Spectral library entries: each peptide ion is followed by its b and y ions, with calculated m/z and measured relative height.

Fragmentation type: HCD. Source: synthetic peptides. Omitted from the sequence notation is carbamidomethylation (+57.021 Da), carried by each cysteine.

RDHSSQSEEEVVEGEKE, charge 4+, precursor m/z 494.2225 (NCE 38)
148.060 | 24 "y1"
205.101 | 2 "b3++"
248.617 | 5 "b4++"
272.135 | 11 "b2"
276.155 | 58 "y2"
292.133 | 5 "b5++"
345.669 | 4 "y6++"
356.162 | 31 "b6++"
399.678 | 37 "b7++"
405.198 | 7 "y3"
409.194 | 22 "b3"
462.219 | 57 "y4"
464.199 | 74 "b8++"
496.226 | 13 "b4"
528.721 | 100 "b9++"
583.258 | 15 "b5"
591.262 | 55 "y5"
593.242 | 82 "b10++"
642.776 | 3 "b11++"
690.330 | 31 "y6"
711.317 | 36 "b6"
789.399 | 3 "y7"
798.349 | 13 "b7"
927.391 | 20 "b8"
1056.434 | 16 "b9"
1185.477 | 17 "b10"

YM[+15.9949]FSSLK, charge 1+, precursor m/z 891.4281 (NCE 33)
147.113 | 31 "y1"
260.197 | 27 "y2"
311.106 | 100 "b2"
347.229 | 62 "y3"
434.261 | 83 "y4"
458.174 | 40 "b3"
545.206 | 12 "b4"
581.329 | 94 "y5"
632.238 | 6 "b5"
728.365 | 8 "y6"

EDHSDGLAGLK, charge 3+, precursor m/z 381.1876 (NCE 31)
147.113 | 57 "y1"
159.113 | 2 "y3++"
194.631 | 8 "y4++"
235.088 | 1 "b4++"
260.197 | 21 "y2"
317.218 | 57 "y3"
382.136 | 8 "b3"
388.255 | 100 "y4"
449.243 | 1 "y9++"
469.168 | 3 "b4"
501.340 | 4 "y5"
558.361 | 3 "y6"
584.195 | 3 "b5"
641.216 | 31 "b6"
754.300 | 5 "b7"
760.420 | 3 "y8"

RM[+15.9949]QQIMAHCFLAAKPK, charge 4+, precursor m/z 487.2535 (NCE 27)
147.113 | 14 "y1"
172.116 | 2 "y5+++"
216.605 | 9 "b3++"
244.166 | 24 "y2"
257.671 | 7 "y5++"
280.634 | 18 "b4++"
304.144 | 7 "b2"
314.213 | 2 "y6++"
337.176 | 7 "b5++"
357.864 | 2 "y9+++"
372.261 | 5 "y3"
402.696 | 2 "b6++"
425.223 | 5 "y11+++"
432.202 | 13 "b3"
443.298 | 15 "y4"
467.763 | 5 "y8++"
478.226 | 2 "b11+++"
506.744 | 2 "b8++"
514.335 | 52 "y5"
536.292 | 22 "y9++"
560.261 | 46 "b4"
571.811 | 30 "y10++"
586.760 | 16 "b9++"
597.302 | 2 "y15+++"
627.419 | 6 "y6"
637.331 | 100 "y11++"
660.294 | 37 "b10++"
673.345 | 11 "b5"
693.873 | 33 "y12++"
716.836 | 10 "b11++"
752.354 | 2 "b12++"
757.902 | 3 "y13++"
774.487 | 3 "y7"
934.518 | 5 "y8"
1071.577 | 2 "y9"

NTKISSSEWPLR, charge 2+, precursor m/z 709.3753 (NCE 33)
175.119 | 8 "y1"
216.098 | 12 "b2"
344.193 | 9 "b3"
385.256 | 12 "y3"
457.277 | 17 "b4"
571.335 | 18 "y4"
601.830 | 14 "y10++"
652.354 | 2 "y11++"
700.378 | 6 "y5"
787.410 | 10 "y6"
874.442 | 17 "y7"
961.474 | 100 "y8"
1074.558 | 75 "y9"
1202.653 | 12 "y10"

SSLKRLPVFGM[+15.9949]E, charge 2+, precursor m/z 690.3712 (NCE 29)
148.060 | 15 "y1"
175.071 | 11 "b2"
295.096 | 56 "y2"
352.117 | 54 "y3"
416.250 | 3 "b4"
441.282 | 11 "b8++"
499.186 | 57 "y4"
514.816 | 46 "b9++"
543.327 | 33 "b10++"
546.797 | 14 "y9++"
572.352 | 48 "b5"
598.254 | 4 "y5"
603.339 | 24 "y10++"
616.845 | 63 "b11++"
646.855 | 8 "y11++"
685.436 | 67 "b6"
695.307 | 52 "y6"
782.488 | 10 "b7"
808.391 | 15 "y7"
881.557 | 100 "b8"
964.492 | 25 "y8"
1028.625 | 76 "b9"
1085.647 | 39 "b10"
1092.587 | 16 "y9"
1205.671 | 5 "y10"
1232.682 | 3 "b11"

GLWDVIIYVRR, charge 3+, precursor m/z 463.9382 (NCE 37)
171.113 | 25 "b2"
175.119 | 78 "y1"
297.180 | 10 "y4++"
353.722 | 11 "y5++"
410.264 | 28 "y6++"
459.798 | 100 "y7++"
517.311 | 83 "y8++"
593.352 | 27 "y4"
610.351 | 64 "y9++"
706.436 | 29 "y5"
819.520 | 10 "y6"

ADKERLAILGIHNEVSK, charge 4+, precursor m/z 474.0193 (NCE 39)
147.113 | 77 "y1"
187.071 | 30 "b2"
234.145 | 100 "y2"
300.659 | 17 "b5++"
315.166 | 4 "b3"
333.213 | 30 "y3"
357.182 | 77 "y6++"
392.719 | 24 "b7++"
394.228 | 2 "y11+++"
439.926 | 11 "b12+++"
442.235 | 17 "y8++"
449.261 | 22 "b8++"
462.256 | 16 "y4"
477.940 | 20 "b13+++"
483.956 | 1 "y13+++"
498.777 | 18 "y9++"
505.803 | 6 "b9++"
520.955 | 10 "b14+++"
526.970 | 11 "y14+++"
534.314 | 16 "b10++"
569.669 | 7 "y15+++"
576.299 | 47 "y5"
590.856 | 9 "b11++"
600.310 | 8 "b5"
608.011 | 5 "y16+++"
659.385 | 8 "b12++"
716.407 | 6 "b13++"
780.928 | 6 "b14++"
784.431 | 19 "b7"
883.463 | 18 "y8"
897.515 | 12 "b8"
1010.599 | 2 "b9"
1067.621 | 26 "b10"
1180.705 | 6 "b11"

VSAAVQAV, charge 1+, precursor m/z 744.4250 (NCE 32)
118.086 | 12 "y1"
187.108 | 4 "b2"
189.123 | 2 "y2"
258.145 | 17 "b3"
317.182 | 17 "y3"
329.182 | 100 "b4"
416.250 | 4 "y4"
428.250 | 23 "b5"
556.309 | 9 "b6"
627.346 | 8 "b7"

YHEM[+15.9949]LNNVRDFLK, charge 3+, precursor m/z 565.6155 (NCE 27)
147.113 | 26 "y1"
260.197 | 4 "y2"
301.130 | 67 "b2"
407.265 | 14 "y3"
430.172 | 11 "b3"
503.277 | 4 "y8++"
559.819 | 5 "y9++"
577.208 | 4 "b4"
633.337 | 12 "y10++"
644.791 | 25 "b10++"
678.393 | 2 "y5"
697.858 | 100 "y11++"
718.325 | 28 "b11++"
766.388 | 12 "y12++"
774.867 | 26 "b12++"

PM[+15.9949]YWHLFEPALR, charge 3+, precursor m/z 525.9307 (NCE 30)
175.119 | 18 "y1"
228.650 | 14 "y4++"
245.095 | 17 "b2"
288.203 | 6 "y2"
359.240 | 4 "y3"
366.152 | 80 "b5++"
408.159 | 5 "b3"
422.694 | 35 "b6++"
423.248 | 1 "y7++"
456.293 | 100 "y4"
491.777 | 22 "y8++"
496.228 | 12 "b7++"
560.750 | 17 "b8++"
584.817 | 8 "y9++"
585.336 | 43 "y5"
594.238 | 5 "b4"
609.276 | 3 "b9++"
644.795 | 2 "b10++"
666.348 | 14 "y10++"
731.297 | 29 "b5"
732.404 | 93 "y6"
739.866 | 24 "y11++"
844.381 | 5 "b6"
845.488 | 31 "y7"
982.547 | 7 "y8"
991.449 | 1 "b7"